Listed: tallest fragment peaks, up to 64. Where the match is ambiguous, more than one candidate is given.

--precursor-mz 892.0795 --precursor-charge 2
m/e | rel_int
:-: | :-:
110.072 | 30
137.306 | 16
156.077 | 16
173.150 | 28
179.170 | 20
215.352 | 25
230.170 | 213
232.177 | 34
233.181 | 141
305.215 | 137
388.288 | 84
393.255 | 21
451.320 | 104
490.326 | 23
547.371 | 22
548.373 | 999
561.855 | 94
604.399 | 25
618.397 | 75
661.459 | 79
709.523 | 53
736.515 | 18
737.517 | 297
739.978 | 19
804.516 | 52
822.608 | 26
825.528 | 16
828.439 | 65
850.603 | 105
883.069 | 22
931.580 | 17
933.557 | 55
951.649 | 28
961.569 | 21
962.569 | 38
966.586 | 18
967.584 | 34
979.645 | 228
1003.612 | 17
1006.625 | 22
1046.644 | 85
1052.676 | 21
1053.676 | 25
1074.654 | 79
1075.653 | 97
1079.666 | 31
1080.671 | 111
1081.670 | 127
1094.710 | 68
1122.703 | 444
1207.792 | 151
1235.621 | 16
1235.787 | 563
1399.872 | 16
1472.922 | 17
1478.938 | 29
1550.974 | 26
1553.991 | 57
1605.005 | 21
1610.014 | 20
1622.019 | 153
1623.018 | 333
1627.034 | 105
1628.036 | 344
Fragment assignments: tag ion 305.215, y1 451.320, y2 548.373, b4(2+) 561.855, b5(2+) 618.397, y3 661.459, a1 709.523, b1 737.517, y4 804.516, a2 822.608, b2 850.603, precursor-H2O(2+) 883.069, y5 933.557, a3 951.649, b3 979.645, y6 1046.644, a4 1094.710, b4 1122.703, a5 1207.792, b5 1235.787
Sequence: [TMTpro]-K[TMTpro]LEE[Methyl]IPK[TMTpro]
How sure: 90%
PTMs: a TMTpro tag on the N-terminus, a TMTpro tag on K1, methylation on E4 and a TMTpro tag on K7
Calculated monoisotopic mass: 1782.1437 Da
Intensity explained: 58%
Cleavages seen: 6 of 6
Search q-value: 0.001
From protein: 26S proteasome non-ATPase regulatory subunit 12 (PSMD12, O00232)
Position in protein: 295-301

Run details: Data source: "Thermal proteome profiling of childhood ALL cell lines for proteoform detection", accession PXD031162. Material from Homo sapiens was analysed. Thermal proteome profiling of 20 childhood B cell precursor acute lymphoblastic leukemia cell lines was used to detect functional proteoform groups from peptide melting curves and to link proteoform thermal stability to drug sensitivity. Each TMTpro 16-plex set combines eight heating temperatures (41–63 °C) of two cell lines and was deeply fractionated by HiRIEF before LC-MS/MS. Recorded for this sample: material: cells; health: childhood B cell precursor acute lymphoblastic leukemia; extract: soluble protein after heat treatment; fraction: 55. Digestion enzyme: trypsin. The instrument in this experiment was Q Exactive HF; ions were fragmented by HCD.